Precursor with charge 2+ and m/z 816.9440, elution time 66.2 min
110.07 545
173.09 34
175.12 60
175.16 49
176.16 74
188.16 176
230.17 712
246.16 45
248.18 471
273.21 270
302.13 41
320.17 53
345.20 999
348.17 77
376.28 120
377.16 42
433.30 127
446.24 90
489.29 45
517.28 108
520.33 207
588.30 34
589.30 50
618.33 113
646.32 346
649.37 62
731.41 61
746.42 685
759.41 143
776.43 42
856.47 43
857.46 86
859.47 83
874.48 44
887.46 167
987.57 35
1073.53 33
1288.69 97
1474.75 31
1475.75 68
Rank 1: [TMT6plex]-N[Deamidated]TAELQPESGK[TMT6plex]
Confidence: 0.99
Modified residues: a TMT 6/10/11-plex tag on the N-terminus, deamidation on N1 and a TMT 6/10/11-plex tag on K11
Elemental formula: C64[13C]8H119N15[15N]2O25
Monoisotopic mass: 1631.8772 Da
Precursor mass error: -2.3 ppm
Intensity explained: 68%
Cleavages seen: 10 of 10
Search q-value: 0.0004
Peaks accounted for:
- 345.20: b_1
- 230.17: cleaved tag
- 746.42: y_5
- 646.32: b_4
- 520.33: y_3
- 887.46: b_6
- 759.41: b_5
- 433.30: y_2
- 376.28: y_1
- 618.33: a_4
- 517.28: b_3
- 1288.69: y_10
- 446.24: b_2
- 857.46: y_6-NH3
- 859.47: a_6
- 649.37: y_4
- 731.41: a_5
- 489.29: a_3
- 874.48: y_6
- 856.47: y_6-H2O
- 302.13: internal TAE
- 987.57: y_7
- 173.09: internal TA

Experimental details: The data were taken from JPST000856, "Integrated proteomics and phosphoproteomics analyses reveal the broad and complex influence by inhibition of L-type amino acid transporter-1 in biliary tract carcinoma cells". Species of origin: Homo sapiens. Sample details: strain: KKU-213; material: biliary tract cancer cells; extract: whole proteome. The protease used was trypsin. Instrument for these spectra: Q Exactive.